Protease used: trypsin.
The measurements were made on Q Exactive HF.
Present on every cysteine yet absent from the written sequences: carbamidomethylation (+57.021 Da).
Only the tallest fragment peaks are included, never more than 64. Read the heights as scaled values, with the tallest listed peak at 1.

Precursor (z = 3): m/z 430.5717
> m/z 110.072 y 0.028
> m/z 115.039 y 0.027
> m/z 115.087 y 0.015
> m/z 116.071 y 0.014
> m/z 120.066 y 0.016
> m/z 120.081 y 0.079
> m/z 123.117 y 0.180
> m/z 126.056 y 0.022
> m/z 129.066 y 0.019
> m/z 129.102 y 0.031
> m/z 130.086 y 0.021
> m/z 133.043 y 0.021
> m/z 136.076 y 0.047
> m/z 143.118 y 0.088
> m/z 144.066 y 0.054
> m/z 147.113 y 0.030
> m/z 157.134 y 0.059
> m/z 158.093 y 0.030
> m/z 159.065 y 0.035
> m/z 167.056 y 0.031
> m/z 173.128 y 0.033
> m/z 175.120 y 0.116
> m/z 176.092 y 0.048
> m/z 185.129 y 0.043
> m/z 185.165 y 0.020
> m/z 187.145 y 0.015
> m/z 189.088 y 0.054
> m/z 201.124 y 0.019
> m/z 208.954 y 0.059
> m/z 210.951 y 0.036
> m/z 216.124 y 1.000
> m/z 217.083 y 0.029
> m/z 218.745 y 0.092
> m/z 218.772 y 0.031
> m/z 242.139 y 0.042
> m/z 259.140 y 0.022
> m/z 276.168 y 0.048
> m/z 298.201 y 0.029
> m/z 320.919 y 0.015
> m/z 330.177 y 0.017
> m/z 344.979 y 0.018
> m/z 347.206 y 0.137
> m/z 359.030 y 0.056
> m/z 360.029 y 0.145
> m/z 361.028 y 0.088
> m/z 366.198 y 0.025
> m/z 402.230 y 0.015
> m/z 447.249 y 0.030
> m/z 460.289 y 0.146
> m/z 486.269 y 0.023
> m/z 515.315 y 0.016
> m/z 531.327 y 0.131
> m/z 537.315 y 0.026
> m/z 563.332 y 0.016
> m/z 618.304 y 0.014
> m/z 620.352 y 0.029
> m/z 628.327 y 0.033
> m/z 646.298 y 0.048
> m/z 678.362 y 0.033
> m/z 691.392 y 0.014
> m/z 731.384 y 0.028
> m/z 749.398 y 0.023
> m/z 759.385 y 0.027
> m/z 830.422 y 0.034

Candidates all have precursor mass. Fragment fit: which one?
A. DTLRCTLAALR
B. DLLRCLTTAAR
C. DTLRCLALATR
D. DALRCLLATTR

Selected: C, DTLRCLALATR.

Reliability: very strong, 99%
Fragment annotation: [(133.04, "immonium C(cam)"), (158.09, "y1-NH3"), (175.12, "y1"), (189.09, "a2"), (217.08, "b2"), (259.14, "y2-NH3"), (276.17, "y2"), (330.18, "y3-NH3"), (347.21, "y3"), (460.29, "y4"), (486.27, "b4"), (531.33, "y5"), (537.32, "y9++"), (618.30, "a5"), (646.30, "b5"), (731.38, "a6"), (759.39, "b6"), (830.42, "b7")]